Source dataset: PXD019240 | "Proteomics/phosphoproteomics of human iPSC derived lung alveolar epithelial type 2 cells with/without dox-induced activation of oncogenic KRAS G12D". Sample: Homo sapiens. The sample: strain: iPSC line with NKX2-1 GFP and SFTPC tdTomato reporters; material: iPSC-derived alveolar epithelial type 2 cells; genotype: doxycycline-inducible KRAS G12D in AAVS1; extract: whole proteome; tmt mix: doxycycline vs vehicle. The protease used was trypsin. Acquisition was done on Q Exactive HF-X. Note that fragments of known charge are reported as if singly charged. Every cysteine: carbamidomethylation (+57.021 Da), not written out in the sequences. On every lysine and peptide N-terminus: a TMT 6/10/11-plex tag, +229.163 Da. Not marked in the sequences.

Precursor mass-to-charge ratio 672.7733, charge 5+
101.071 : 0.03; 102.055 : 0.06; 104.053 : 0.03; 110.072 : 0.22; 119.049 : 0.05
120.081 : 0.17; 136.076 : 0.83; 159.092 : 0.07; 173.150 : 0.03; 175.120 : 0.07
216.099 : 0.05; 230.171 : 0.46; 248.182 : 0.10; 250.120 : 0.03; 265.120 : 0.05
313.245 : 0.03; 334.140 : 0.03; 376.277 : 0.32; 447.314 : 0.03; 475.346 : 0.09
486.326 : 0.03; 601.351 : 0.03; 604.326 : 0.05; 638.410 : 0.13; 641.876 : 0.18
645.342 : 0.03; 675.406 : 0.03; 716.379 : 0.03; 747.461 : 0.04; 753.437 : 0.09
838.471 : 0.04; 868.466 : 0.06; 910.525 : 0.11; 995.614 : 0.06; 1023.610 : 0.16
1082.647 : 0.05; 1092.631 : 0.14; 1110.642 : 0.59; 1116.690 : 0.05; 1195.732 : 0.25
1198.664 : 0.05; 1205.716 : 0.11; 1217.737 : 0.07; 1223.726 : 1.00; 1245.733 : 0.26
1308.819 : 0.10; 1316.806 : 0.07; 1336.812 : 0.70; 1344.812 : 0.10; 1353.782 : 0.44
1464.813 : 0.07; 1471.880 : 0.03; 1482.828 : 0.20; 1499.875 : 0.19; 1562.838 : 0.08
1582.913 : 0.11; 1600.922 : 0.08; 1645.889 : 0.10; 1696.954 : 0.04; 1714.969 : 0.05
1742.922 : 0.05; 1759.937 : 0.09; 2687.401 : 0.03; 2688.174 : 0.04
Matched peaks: 1223.726 (b(6)), 136.076 (immonium Y), 1336.812 (b(7)), 1110.642 (b(5)), 230.171 (tag ion), 1353.782 (y(8)), 376.277 (y(1)), 1195.732 (a(6)), 1482.828 (y(9)), 1499.875 (b(8)), 641.876 (y(7)^2), 1023.610 (b(4)), 1092.631 (b(5)-18), 638.410 (y(3)), 1582.913 (b(9)-18), 1205.716 (b(6)-18), 910.525 (b(3)), 1308.819 (a(7)), 1645.889 (y(10)), 753.437 (y(4)), 475.346 (y(2)), 1759.937 (y(11)), 1600.922 (b(9)), 1464.813 (y(9)-18), 868.466 (y(5)), 102.055 (immonium E), 995.614 (a(4)), 1714.969 (b(10)), 265.120 (internal YT), 216.099 (internal TN), 1082.647 (a(5)), 1696.954 (b(10)-18), 747.461 (b(2)), 601.351 (internal AGKD), 486.326 (internal AGK), 1471.880 (a(8)), 645.342 (internal GKDD)
Putative peptide: CKYISLIYTNYEAGKDDYVK (99%)
Modifications: only the fixed ones
Formula: C143[13C]16H247N29[15N]4O43S
Theoretical neutral mass: 3358.8294 Da
From protein: Glutathione S-transferase P (GSTP1, P09211)
Protein's organism: Homo sapiens
Precursor neutral mass: 3358.830 Da